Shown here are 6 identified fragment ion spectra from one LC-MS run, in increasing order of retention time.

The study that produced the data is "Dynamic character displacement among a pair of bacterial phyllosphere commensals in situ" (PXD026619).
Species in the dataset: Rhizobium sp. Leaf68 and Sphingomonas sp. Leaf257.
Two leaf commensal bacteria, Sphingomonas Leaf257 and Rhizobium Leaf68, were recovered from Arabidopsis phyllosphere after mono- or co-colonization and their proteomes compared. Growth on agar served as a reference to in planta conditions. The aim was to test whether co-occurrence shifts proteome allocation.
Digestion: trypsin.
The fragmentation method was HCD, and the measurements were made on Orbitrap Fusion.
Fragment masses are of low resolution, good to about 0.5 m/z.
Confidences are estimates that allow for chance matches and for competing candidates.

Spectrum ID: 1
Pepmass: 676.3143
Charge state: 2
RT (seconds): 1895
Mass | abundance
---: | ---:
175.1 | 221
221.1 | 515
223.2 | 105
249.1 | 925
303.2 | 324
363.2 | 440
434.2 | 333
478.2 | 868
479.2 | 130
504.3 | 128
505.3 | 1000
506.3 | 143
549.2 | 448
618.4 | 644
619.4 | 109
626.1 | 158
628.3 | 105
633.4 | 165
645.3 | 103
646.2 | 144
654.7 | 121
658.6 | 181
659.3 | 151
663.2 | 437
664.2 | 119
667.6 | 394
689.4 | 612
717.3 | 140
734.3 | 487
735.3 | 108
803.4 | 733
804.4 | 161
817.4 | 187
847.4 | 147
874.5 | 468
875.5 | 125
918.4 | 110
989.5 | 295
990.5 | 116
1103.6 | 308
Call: (pyro)-QHNDANAIAMGAR, confident, 99%
Ions assigned: 175.1 = y1, 221.1 = a2, 249.1 = b2, 303.2 = y3, 363.2 = b3, 434.2 = y4, 478.2 = b4, 479.2 = b4 isotope, 505.3 = y5, 506.3 = y5 isotope, 549.2 = b5, 618.4 = y6, 619.4 = y6 isotope, 645.3 = b6-18, 646.2 = b6-17, 663.2 = b6, 664.2 = b6 isotope, 667.6 = precursor-18^2, 689.4 = y7, 717.3 = b7-17, 734.3 = b7, 735.3 = b7 isotope, 803.4 = y8, 804.4 = y8 isotope, 847.4 = b8, 874.5 = y9, 875.5 = y9 isotope, 918.4 = b9, 989.5 = y10, 990.5 = y10 isotope, 1103.6 = y11

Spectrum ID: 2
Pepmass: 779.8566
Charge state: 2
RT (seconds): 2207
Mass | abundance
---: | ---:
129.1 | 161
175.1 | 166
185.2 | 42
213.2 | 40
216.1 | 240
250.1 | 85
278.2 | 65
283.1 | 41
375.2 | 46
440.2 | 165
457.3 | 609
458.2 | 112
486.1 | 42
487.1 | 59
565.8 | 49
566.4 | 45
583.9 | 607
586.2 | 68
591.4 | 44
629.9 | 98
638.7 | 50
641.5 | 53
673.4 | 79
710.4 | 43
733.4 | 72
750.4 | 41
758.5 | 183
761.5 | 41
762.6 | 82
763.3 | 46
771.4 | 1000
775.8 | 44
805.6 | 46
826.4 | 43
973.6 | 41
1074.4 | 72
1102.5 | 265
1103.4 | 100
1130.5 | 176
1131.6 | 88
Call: NYDYNRFEPGQR, confident, 99%
Ions assigned: 175.1 = y1, 250.1 = a2, 278.2 = b2, 375.2 = b3-18, 440.2 = y4-17, 457.3 = y4, 458.2 = y4 isotope, 583.9 = y9^2, 586.2 = y5, 641.5 = y10^2, 733.4 = y6, 826.4 = b6, 973.6 = b7, 1074.4 = a8, 1102.5 = b8, 1103.4 = b8 isotope

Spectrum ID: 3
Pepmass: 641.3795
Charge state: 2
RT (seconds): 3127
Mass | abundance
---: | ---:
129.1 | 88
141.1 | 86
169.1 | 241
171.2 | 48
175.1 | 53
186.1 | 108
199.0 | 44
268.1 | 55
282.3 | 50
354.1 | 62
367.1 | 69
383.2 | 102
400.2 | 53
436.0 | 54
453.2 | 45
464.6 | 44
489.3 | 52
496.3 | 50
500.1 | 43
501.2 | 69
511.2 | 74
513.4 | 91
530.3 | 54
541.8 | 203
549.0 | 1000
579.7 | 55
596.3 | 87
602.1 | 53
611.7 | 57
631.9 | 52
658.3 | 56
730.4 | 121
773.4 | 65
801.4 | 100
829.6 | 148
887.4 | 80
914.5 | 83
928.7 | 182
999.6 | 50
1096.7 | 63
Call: ANPAVVNDLLKK, confident, 99%
Ions assigned: 129.1 = y1-18, 169.1 = b2-17, 186.1 = b2, 354.1 = b4, 453.2 = b5, 549.0 = y10^2, 730.4 = y6, 829.6 = y7, 928.7 = y8, 999.6 = y9, 1096.7 = y10

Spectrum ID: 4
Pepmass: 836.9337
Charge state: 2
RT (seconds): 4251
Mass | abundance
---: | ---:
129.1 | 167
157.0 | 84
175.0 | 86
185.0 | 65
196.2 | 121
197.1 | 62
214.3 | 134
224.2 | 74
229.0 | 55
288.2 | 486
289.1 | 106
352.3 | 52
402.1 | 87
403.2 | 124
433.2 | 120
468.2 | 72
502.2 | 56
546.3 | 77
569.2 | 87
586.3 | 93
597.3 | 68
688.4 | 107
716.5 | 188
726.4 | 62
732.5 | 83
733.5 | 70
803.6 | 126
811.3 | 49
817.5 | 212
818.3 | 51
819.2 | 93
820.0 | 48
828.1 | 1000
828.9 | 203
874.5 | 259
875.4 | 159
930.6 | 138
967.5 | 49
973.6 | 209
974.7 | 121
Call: QIKDEEIEWVDLR, confident, 99%
Ions assigned: 157.0 = y1-18, 175.0 = y1, 214.3 = a2, 224.2 = b2-18, 288.2 = y2, 352.3 = b3-18, 403.2 = y3, 468.2 = b4-17, 502.2 = y4, 597.3 = b5-17, 688.4 = y5, 716.5 = y11^2, 726.4 = b6-17, 817.5 = y6, 818.3 = y6 isotope, 828.1 = precursor-18^2, 930.6 = y7, 967.5 = b8-18

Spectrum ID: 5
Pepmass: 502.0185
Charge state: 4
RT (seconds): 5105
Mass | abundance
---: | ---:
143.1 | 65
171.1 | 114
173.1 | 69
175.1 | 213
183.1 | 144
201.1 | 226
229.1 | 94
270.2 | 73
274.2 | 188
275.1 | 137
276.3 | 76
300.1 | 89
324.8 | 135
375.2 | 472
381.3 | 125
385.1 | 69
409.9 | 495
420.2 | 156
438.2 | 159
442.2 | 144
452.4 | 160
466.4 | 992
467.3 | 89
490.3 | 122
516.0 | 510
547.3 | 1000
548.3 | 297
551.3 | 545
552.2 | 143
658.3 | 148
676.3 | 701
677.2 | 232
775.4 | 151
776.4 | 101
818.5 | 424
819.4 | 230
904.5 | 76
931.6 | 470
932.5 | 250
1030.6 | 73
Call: HHYLPLGLVAEVEGDTVR, confident, 99%
Ions assigned: 175.1 = y1, 274.2 = y2, 324.8 = b5^2, 375.2 = y3, 381.3 = b6^2, 409.9 = b7^2, 420.2 = b3-18, 438.2 = b3, 466.4 = b8^2, 490.3 = y4, 516.0 = b9^2, 547.3 = y5, 548.3 = y5 isotope, 551.3 = b4 or b10^2, 658.3 = y6-18, 676.3 = y6, 677.2 = y6 isotope, 775.4 = y7, 818.5 = b7, 819.4 = b7 isotope, 904.5 = y8, 931.6 = b8, 932.5 = b8 isotope, 1030.6 = b9

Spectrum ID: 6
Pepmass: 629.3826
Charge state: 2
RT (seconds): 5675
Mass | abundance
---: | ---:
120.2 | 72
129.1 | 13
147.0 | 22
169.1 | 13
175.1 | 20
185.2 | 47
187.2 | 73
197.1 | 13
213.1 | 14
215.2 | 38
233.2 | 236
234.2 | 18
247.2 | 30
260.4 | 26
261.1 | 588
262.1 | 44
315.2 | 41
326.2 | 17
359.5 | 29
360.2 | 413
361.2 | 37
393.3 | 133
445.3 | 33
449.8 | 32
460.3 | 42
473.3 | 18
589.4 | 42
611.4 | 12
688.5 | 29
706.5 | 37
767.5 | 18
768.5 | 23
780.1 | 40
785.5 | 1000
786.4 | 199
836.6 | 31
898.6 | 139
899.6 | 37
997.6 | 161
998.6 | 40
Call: IFVIPVETALR, confident, 99%
Ions assigned: 120.2 = imm. F, 175.1 = y1, 233.2 = a2, 261.1 = b2, 360.2 = b3, 361.2 = b3 isotope, 393.3 = y7^2, 445.3 = a4, 449.8 = y8^2, 460.3 = y4, 473.3 = b4, 589.4 = y5, 688.5 = y6, 767.5 = y7-18, 768.5 = y7-17, 785.5 = y7, 786.4 = y7 isotope, 898.6 = y8, 899.6 = b8, 997.6 = y9, 998.6 = y9 isotope